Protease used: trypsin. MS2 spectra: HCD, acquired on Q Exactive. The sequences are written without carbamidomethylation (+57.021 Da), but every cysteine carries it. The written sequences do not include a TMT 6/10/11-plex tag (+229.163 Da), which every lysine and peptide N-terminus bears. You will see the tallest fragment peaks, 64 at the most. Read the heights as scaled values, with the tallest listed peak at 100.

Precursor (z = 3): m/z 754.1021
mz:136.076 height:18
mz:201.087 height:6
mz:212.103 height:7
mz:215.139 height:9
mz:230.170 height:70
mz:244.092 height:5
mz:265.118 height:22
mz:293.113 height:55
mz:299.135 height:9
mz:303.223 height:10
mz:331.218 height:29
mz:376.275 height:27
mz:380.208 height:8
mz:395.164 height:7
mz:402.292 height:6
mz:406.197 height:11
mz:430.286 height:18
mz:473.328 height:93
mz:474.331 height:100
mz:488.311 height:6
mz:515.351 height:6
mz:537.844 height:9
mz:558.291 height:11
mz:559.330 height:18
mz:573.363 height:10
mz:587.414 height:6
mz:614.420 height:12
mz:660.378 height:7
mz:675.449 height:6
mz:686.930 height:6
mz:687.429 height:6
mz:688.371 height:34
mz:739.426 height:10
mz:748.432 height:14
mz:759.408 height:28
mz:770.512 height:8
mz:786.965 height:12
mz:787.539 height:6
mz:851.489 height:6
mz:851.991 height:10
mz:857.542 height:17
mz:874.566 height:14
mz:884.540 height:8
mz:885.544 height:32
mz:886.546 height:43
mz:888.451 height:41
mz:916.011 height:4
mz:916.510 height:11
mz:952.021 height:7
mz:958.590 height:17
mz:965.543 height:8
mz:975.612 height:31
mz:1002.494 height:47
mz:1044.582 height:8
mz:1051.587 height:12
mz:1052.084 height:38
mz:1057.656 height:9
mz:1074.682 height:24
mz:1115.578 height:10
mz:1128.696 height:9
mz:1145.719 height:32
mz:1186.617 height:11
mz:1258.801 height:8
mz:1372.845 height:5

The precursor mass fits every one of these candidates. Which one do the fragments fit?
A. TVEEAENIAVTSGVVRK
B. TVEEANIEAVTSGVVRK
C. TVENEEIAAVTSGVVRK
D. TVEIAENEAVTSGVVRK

Choice A (TVEEAENIAVTSGVVRK). The b and y ion matches total 25 for A, 20 for B, 17 for C and 17 for D.

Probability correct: 0.99
Assignments: 376.275 [y_1+]; 787.539 [y_5+]; 874.566 [y_6+]; 975.612 [y_7+]; 488.311 [y_7++]; 1074.682 [y_8+]; 537.844 [y_8++]; 1145.719 [y_9+]; 573.363 [y_9++]; 1258.801 [y_10+]; 1372.845 [y_11+]; 686.930 [y_11++]; 786.965 [y_13++]; 851.489 [y_14++]; 916.011 [y_15++]; 965.543 [y_16++]; 331.218 [b_1+]; 430.286 [b_2+]; 559.330 [b_3+]; 688.371 [b_4+]; 759.408 [b_5+]; 888.451 [b_6+]; 1002.494 [b_7+]; 1115.578 [b_8+]; 1186.617 [b_9+]; 515.351 [y_2-NH3+]; 614.420 [y_3-NH3+]; 770.512 [y_5-NH3+]; 857.542 [y_6-NH3+]; 958.590 [y_7-NH3+]; 1057.656 [y_8-NH3+]; 1128.696 [y_9-NH3+]; 303.223 [a_1+]; 402.292 [a_2+]; 660.378 [a_4+]; 748.432 [precursor-NH3+++]; 201.087 [int. EA]; 244.092 [int. EN]; 230.170 [whole tag]; 687.429 [y_11++ isotope]; 851.991 [y_14++ isotope]